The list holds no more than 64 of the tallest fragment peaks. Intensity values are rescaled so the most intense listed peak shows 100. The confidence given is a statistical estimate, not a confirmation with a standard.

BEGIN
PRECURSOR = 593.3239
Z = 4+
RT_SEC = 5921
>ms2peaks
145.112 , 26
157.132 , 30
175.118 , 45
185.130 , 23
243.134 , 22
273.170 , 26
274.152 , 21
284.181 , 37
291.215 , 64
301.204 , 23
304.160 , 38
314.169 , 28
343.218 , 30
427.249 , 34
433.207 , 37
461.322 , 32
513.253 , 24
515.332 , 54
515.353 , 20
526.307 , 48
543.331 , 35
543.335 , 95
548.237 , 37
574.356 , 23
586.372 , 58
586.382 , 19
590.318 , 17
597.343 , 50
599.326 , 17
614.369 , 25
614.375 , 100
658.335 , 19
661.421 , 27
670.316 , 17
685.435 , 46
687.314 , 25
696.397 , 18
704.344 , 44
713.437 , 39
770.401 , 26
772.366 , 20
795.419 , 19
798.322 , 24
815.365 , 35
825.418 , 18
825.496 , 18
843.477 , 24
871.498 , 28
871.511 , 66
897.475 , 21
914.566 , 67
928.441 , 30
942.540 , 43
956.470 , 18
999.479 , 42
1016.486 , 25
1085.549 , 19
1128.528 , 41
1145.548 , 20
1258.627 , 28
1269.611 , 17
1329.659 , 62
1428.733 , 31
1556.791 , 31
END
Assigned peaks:
- 614.375: b4
- 543.335: b3
- 871.511: b7
- 1329.659: y11
- 586.372: a4
- 515.332: a3
- 597.343: b4-NH3
- 526.307: b3-NH3
- 175.118: y1
- 704.344: y5
- 942.540: b8
- 999.479: y8-NH3
- 1128.528: y9-NH3
- 713.437: b5
- 304.160: y2
- 433.207: y3
- 548.237: y4
- 815.365: y6-NH3
- 427.249: b7-H2O++
- 1556.791: y14
- 1428.733: y12
- 928.441: y7-NH3
- 314.169: internal-IEA
- 1258.627: y10
- 770.401: y14-NH3++
- 687.314: y5-NH3
- 1016.486: y8
- 301.204: b1
- 243.134: internal-IE
- 1145.548: y9
Putative peptide: [iTRAQ4plex]-RIEAVTGAVALEAIQRDEER, 99%
Modified residues: an iTRAQ 4-plex tag on the N-terminus
Formula: C97[13C]3H172N31[15N]O34
Theoretical neutral mass: 2369.2785 Da
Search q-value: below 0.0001
Source protein: Alanine--tRNA ligase (alaS, A0A2W1KHL8)
Protein positions: 695-714
Protein's organism: Acidithiobacillus ferrooxidans
Precursor neutral mass: 2369.266 Da
Stretches of unproven order: I2-E3, A13-Q15

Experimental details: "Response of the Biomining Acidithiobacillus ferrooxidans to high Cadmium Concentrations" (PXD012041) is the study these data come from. Sample origin: Acidithiobacillus ferrooxidans ATCC 53993. Recorded for this sample: strain: ATCC 53993; material: cells; itraq mix: control (114), adapted to 100 mM CdSO4 (115), 60 min shock in 75 mM CdSO4 (116). Cleaved with trypsin. Spectra were acquired on TripleTOF 5600.